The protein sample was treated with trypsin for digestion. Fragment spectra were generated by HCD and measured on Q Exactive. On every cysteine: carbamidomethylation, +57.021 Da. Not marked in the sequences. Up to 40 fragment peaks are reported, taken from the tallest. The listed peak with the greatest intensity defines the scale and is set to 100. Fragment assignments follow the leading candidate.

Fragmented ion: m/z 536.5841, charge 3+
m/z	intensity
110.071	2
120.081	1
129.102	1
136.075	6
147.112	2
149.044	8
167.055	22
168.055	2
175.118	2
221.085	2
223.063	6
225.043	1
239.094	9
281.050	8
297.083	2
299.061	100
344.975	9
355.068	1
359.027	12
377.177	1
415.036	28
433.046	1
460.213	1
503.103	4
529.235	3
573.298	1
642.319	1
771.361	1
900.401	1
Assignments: 175.118 (y1), 377.177 (y3), 529.235 (b4), 642.319 (b5), 771.361 (b6), 900.401 (b7), 460.213 (y4-CH4SO), 573.298 (y5-CH4SO)
Proposed sequence: RENELEEALM[+15.9949]SDR (highly likely)
Modified residues: oxidation on M10
Formula: C63H106N20O27S
Monoisotopic mass: 1606.7257 Da
Precursor error: +3.0 ppm
Explained intensity: 5%
Bonds covered: 6 of 12
Observed mass: 1606.730 Da
Stretches of unproven order: R1-E4, A8-M10, S11-D12